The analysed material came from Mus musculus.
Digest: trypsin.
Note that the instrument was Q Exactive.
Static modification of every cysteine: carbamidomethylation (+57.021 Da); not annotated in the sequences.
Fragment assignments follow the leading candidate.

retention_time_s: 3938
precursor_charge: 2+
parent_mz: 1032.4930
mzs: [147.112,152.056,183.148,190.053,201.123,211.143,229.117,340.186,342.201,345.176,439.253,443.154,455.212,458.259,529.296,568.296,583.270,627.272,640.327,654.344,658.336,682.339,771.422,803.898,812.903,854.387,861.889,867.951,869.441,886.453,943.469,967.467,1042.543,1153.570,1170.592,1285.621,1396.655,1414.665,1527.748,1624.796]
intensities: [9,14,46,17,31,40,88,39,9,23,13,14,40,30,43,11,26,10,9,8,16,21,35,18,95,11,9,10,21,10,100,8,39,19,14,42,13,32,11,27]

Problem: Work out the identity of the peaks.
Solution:
943.469 → y9-H3PO4+
812.903 → y15-H3PO4++
229.117 → b2+
183.148 → int LP-CO
529.296 → y5-H3PO4+
1285.621 → y12-H3PO4+
455.212 → int PLED
211.143 → int LP
340.186 → int ELP
1042.543 → y10-H3PO4+
771.422 → y7-H3PO4+
1414.665 → y13-H3PO4+
201.123 → a2+
458.259 → y4-H3PO4+
1624.796 → y15-H3PO4+
583.270 → int PLEDQ
345.176 → y3-H3PO4+
869.441 → y16-H3PO4++
682.339 → int PLEDQV
658.336 → y6-H3PO4+
1170.592 → y11-H3PO4+
443.154 → y3+
439.253 → b4+
1527.748 → y14-H3PO4+
627.272 → y5+
886.453 → y8-H3PO4+
342.201 → b3+
147.112 → y1+
861.889 → y15++

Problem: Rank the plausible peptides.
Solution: {"VELPLEDQVGDLEALS[+79.9663]EK": 0.99}

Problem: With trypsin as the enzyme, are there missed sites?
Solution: Zero missed sites.